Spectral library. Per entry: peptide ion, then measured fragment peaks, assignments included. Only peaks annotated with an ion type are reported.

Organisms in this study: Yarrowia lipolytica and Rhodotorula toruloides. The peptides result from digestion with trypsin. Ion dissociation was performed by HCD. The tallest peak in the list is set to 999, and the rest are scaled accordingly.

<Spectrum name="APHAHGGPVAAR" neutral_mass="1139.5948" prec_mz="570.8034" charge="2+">
<mz>110.070 141.101 158.091 175.118 181.108 209.102 235.116 288.143 306.153 377.193 382.708 418.228 486.759 514.248 535.284 561.797 562.290 627.356 764.414 835.452 972.513</mz>
<intensity>116 63 47 98 43 255 38 95 117 78 108 63 999 72 206 359 47 352 539 245 146</intensity>
<annotation>"imm H" "a2" "y1-17" "y1" "internal HA-28" "internal HA" "internal PH" "b3-18" "b3" "b4" "y8^2+" "y9^2+" "y10^2+" "b5" "y11^2+" "prec-18^2+" "prec-17^2+" "y7" "y8" "y9" "y10"</annotation>
</Spectrum>
Reliability: near certain

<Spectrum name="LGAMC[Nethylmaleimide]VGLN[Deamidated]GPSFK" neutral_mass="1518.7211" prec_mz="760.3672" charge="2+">
<mz>120.080 147.112 171.112 203.085 242.149 360.105 373.190 431.142 478.267 488.159 535.286 601.255 639.799 650.314 672.316 700.309 763.395 820.420 870.421 919.486 1147.542 1278.582 1349.635 1406.655</mz>
<intensity>83 90 166 53 353 71 67 54 120 66 412 84 74 425 66 71 112 999 55 532 686 207 66 110</intensity>
<annotation>"imm F" "y1" "b2" "internal AM" "b3" "internal MC[Nethylmaleimide]" "b4" "internal AMC[Nethylmaleimide]" "y4" "internal GAMC[Nethylmaleimide]" "y5" "b5" "y11^2+" "y6" "a6" "b6" "y7" "y8" "b8" "y9" "y10" "y11" "y12" "y13"</annotation>
</Spectrum>
Reliability: near certain

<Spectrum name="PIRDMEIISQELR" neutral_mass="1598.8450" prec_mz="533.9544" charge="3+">
<mz>175.118 183.148 199.179 201.123 216.097 227.175 241.639 288.202 307.159 308.158 316.671 371.681 373.213 417.245 428.223 482.272 484.766 527.951 528.279 545.304 613.311 614.323 615.311 632.336 695.361 714.362 727.409 742.355 745.419 751.905 827.441 855.438 858.503 940.523 968.520</mz>
<intensity>51 20 21 38 37 16 16 91 24 28 59 276 46 92 212 20 30 52 64 175 31 20 49 999 30 32 21 684 376 37 46 783 63 25 106</intensity>
<annotation>"y1" "a2" "internal II-28" "internal IS" "internal SQ" "internal II" "b4^2+" "y2" "b5^2+" "y5-17^2+" "y5^2+" "b6^2+" "y6^2+" "y3" "b7^2+" "b4" "b8^2+" "prec-18^3+" "b9^2+" "y4" "b5" "y5-18" "y5-17" "y5" "y11^2+" "a6" "y6-18" "b6" "y6" "y12^2+" "a7" "b7" "y7" "a8" "b8"</annotation>
</Spectrum>
Reliability: near certain

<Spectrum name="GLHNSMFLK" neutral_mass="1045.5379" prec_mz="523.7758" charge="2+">
<mz>110.071 120.081 129.102 130.086 143.118 147.113 171.113 242.188 252.109 260.197 290.162 308.173 333.124 407.265 422.215 438.726 495.265 509.250 514.773 515.265 538.311 625.341 640.288 722.355 739.384 769.352 787.361 872.451 876.444 900.448</mz>
<intensity>223 64 142 107 125 256 28 19 30 90 86 165 20 32 27 999 39 30 42 58 34 111 56 31 354 23 193 33 162 91</intensity>
<annotation>"imm H" "imm F" "y1-18" "y1-17" "a2" "y1" "b2" "y2-18" "internal HN" "y2" "b3-18" "b3" "internal NSM" "y3" "b4" "y7^2+" "y8^2+" "b5" "prec-18^2+" "prec-17^2+" "y4" "y5" "b6" "y6-17" "y6" "b7-18" "b7" "a8" "y7" "b8"</annotation>
</Spectrum>
Reliability: near certain

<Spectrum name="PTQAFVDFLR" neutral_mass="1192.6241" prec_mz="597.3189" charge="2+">
<mz>120.080 171.112 172.108 175.118 181.096 199.107 200.102 212.101 230.113 283.141 288.203 301.150 309.155 327.166 347.172 362.174 370.208 380.193 398.203 398.720 435.271 489.264 498.267 517.278 540.282 545.273 548.794 550.299 588.313 588.806 644.340 649.368 759.366 796.436 867.473 977.527 978.509 995.531 1078.571 1096.579</mz>
<intensity>45 318 20 89 88 272 32 17 109 22 37 41 284 183 21 18 21 16 213 19 231 218 49 35 26 98 69 250 105 74 33 349 36 717 999 76 196 877 50 563</intensity>
<annotation>"imm F" "a2" "internal QA-28" "y1" "b2-18" "b2" "internal QA" "internal TQ-18" "internal TQ" "internal TQA-18" "y2" "internal TQA" "b3-18" "b3" "internal QAF" "internal FVD" "a4" "b4-18" "b4" "y6^2+" "y3" "y8-18^2+" "y8^2+" "a5" "y9-17^2+" "b5" "y9^2+" "y4" "prec-18^2+" "prec-17^2+" "b6" "y5" "b7" "y6" "y7" "y8-18" "y8-17" "y8" "y9-18" "y9"</annotation>
</Spectrum>
Reliability: near certain